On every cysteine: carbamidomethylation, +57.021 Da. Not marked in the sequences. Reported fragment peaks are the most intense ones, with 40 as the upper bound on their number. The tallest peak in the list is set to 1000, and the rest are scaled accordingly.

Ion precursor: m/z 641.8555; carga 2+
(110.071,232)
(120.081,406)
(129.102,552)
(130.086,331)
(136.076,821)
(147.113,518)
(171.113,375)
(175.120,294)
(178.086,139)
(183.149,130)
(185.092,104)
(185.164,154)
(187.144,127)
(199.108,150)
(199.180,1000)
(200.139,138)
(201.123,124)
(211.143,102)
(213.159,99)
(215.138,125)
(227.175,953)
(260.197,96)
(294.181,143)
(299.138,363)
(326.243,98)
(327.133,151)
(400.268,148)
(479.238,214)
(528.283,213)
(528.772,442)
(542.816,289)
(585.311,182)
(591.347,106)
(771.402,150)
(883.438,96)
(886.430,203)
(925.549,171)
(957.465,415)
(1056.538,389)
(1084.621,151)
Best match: LLVADKDFSFK
Estimated confidence: near certain, 99%
Mods: none | Molecular formula: C61H95N13O17 | Calculated mass: 1281.6969 Da | Error: -0.3 ppm | Bond coverage: 8 of 10 | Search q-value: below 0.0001 | From protein: Oxidoreductase NAD-binding domain-containing protein 1 (Oxnad1, Q8VE38) | Organism: Mus musculus | Order not fixed by the main ion series: K6-D7, F8-S9
What each peak is: a2 (199.18); b2 (227.18); y1-H2O (129.10); y1 (147.11); y9(2+) (528.77); y8 (957.47); Imm-F (120.08); y9 (1056.54); int(VA) (171.11); y1-NH3 (130.09); y8(2+) (479.24); y4 (528.28); y7 (886.43); y10(2+) (585.31); int(LV-CO) (185.16); y6 (771.40); y2 (294.18); int(LV) (213.16); b3 (326.24)

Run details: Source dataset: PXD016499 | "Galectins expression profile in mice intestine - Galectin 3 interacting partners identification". Taxon: Mus musculus. Conditions of this sample: strain: C57BL/6; material: jejunum enterocytes. Protein cleavage by trypsin. The method of fragmentation was HCD.